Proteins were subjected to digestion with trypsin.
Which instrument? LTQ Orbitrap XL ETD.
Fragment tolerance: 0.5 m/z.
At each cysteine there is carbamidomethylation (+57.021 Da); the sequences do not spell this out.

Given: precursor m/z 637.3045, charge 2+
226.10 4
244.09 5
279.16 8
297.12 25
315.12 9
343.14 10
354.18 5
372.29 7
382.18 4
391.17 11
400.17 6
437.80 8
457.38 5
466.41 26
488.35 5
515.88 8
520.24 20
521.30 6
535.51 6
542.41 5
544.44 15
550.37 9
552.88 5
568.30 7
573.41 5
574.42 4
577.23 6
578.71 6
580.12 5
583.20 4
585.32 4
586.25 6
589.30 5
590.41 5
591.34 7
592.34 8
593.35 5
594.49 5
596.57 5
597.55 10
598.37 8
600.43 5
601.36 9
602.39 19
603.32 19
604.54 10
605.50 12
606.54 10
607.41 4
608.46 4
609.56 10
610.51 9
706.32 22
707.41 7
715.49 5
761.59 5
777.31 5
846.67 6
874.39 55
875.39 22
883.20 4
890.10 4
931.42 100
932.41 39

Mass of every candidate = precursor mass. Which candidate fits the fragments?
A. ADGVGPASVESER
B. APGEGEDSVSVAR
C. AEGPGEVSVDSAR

A; ADGVGPASVESER. Matched b and y ion counts: 16 for A, 3 for B and 1 for C.

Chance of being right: 0.99
Interpreted peaks: b3-H2O 226.10, b3 244.09, a4 315.12, b4 343.14, b5-H2O 382.18, y3 391.17, b5 400.17, y8(2+) 437.80, y9(2+) 466.41, y10(2+) 515.88, y4 520.24, y4 isotope 521.30, y11(2+) 544.44, b7 568.30, y5-H2O 601.36, y6 706.32, y6 isotope 707.41, y7 777.31, y8 874.39, y8 isotope 875.39, y9 931.42, y9 isotope 932.41